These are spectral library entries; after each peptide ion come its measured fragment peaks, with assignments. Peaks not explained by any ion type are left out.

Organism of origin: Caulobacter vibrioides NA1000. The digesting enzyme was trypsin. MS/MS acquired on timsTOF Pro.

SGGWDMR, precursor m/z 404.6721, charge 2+
289.131,9 <y2-NH3>
306.158,99 <y2>
332.642,6 <y5++>
359.135,11 <int GWD>
388.157,8 <b4>
421.186,85 <y3>
590.232,5 <y4-NH3>
607.264,96 <y4>
647.254,8 <y5-NH3>
664.288,100 <y5>
721.308,91 <y6>
Reliability: 99%